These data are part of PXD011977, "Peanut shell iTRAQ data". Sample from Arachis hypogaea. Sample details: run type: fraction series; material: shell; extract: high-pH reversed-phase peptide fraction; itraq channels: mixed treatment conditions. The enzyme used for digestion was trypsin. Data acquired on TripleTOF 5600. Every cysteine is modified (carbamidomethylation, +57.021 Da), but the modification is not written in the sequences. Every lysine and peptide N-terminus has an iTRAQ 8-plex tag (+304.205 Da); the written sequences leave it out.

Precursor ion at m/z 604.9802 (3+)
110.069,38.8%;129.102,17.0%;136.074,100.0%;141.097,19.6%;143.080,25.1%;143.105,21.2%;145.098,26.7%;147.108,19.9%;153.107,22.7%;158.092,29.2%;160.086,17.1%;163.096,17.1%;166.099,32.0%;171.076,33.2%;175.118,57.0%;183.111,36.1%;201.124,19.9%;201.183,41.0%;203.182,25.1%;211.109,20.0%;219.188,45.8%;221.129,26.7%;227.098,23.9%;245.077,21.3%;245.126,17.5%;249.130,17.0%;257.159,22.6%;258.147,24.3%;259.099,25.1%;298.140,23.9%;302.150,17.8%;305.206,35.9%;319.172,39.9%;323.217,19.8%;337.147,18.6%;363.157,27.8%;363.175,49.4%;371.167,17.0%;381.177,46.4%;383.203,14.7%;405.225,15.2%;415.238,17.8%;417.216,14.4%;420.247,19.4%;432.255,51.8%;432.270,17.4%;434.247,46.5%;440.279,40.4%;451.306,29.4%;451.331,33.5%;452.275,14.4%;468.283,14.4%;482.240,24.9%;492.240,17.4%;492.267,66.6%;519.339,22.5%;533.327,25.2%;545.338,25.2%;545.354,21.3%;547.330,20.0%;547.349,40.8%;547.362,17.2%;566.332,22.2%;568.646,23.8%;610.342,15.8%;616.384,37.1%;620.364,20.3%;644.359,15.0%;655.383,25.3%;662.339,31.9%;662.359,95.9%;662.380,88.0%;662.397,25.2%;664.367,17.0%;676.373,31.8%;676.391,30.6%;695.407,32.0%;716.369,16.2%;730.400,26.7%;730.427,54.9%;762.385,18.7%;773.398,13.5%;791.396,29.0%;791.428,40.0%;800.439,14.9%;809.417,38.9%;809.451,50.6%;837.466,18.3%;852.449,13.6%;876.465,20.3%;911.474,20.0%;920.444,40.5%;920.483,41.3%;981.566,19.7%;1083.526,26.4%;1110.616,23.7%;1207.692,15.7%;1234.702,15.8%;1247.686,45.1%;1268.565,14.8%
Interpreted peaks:
immonium Y: 136.07
y1-NH3: 158.09
y1: 175.12
y2-NH3: 245.13
y3-NH3: 302.15
y3: 319.17
y4-NH3: 415.24
y4: 432.26
b1: 434.25
a2: 519.34
y5: 545.34
b2: 547.35
y6: 616.38
b3: 676.37
y7: 730.43
b4-H2O: 773.40
b4: 791.40
y8-NH3: 876.47
b5: 920.44
b6: 1083.53
Putative peptide: ELEDEYNALIGSR (prob. 99%)
Cleavages seen: 11 of 12 | Protein: 5'-nucleotidase domain-containing protein (Ahy_A01g000554, A0A445EKR7) | Position in protein: 471-483 | Species: Arachis hypogaea | Observed mass: 1811.919 Da